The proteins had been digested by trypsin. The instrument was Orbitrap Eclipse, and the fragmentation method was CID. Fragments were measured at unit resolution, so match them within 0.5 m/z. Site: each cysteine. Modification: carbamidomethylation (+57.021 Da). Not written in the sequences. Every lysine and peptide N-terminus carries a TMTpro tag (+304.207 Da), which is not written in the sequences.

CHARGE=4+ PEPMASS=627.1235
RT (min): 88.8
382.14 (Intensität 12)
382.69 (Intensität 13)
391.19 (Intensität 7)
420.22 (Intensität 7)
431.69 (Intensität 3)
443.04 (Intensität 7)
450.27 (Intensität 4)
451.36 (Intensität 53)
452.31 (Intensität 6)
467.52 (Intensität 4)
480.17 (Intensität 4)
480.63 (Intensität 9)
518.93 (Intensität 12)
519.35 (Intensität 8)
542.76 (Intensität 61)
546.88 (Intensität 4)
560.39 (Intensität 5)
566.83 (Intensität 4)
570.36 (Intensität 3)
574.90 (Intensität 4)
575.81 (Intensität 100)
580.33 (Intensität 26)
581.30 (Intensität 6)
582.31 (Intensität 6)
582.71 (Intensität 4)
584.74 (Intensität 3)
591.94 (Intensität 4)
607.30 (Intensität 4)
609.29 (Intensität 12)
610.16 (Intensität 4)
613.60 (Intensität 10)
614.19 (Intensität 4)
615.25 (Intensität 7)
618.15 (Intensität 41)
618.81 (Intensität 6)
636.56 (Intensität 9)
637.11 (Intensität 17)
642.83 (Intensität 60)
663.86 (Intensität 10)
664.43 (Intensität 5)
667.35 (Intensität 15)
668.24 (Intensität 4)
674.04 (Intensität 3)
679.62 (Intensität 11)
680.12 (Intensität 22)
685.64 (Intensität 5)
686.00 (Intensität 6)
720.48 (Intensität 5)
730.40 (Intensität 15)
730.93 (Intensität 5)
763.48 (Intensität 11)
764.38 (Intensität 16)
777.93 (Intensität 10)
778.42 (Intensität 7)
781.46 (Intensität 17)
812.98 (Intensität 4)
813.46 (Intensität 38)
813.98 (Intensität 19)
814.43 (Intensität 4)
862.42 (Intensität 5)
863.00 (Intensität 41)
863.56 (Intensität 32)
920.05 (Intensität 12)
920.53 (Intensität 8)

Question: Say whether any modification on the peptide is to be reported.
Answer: No.

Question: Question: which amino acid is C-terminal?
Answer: Lysine, symbol K.

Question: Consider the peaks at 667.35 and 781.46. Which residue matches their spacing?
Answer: They sit 114.11 apart, and that matches asparagine (N) (residue mass 114.04).

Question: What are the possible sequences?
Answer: KEIIAYLDAVNSEK
Probability: 0.99

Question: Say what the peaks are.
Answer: y1 (451.36), y2 (580.33), y3 (667.35), y4 (781.46), b7^2+ (720.48), b8^2+ (777.93), b9^2+ (813.46), b10^2+ (863.00), b11^2+ (920.05), y4-NH3 or y11^2+ (764.38), y1 iso1 (452.31), y2 iso1 (581.30), y3 iso1 (668.24)

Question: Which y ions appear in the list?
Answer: y1, y2, y3 and y4.